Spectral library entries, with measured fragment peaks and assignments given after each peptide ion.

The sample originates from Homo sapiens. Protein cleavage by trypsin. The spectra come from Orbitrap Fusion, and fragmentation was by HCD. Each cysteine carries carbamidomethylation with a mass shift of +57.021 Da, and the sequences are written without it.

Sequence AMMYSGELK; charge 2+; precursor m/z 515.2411
120.081 51
127.087 493
129.066 57
129.102 105 y1-H2O
136.076 87 imm(Y)
147.113 101 y1
175.090 411 a2
201.124 386
203.085 186 b2
221.129 55
229.118 198
240.098 214
258.109 180
260.197 132 y2
267.117 102
274.103 104 internal-SGE
310.176 232
311.176 52
337.685 136
375.165 43
387.186 51 internal-SGEL
437.168 70 internal-YSGE
446.261 103 y4
464.251 52
466.267 101
474.234 49
533.294 332 y5
553.299 223
568.203 49
577.311 141
630.337 65
662.346 48
674.363 999
696.358 472 y6
700.369 141
773.431 136
801.416 452
827.398 554 y7
912.449 109
930.460 146
Assignment confidence: high

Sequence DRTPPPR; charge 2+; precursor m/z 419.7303
129.103 647
130.086 187
136.075 106
140.081 91
143.081 128
145.098 90
147.112 303
149.023 348
157.133 88
158.092 222 y1-NH3
173.613 93
175.119 937 y1
202.828 86
204.134 93
216.136 133
221.103 93
221.624 375
234.145 335
248.160 99
255.109 436 b2-NH3
255.144 166 y2-NH3
272.137 183 b2
272.170 175 y2
286.187 124
304.162 628
345.187 175 a3
352.197 207 y3-NH3
353.215 130 y6-H2O 2+
362.219 843 y6 2+
369.224 398 y3
373.184 494 b3
398.216 126
402.228 112
414.247 118
466.277 999 y4
523.300 238
567.324 375 y5
626.381 210
682.351 116
839.445 113
Assignment confidence: high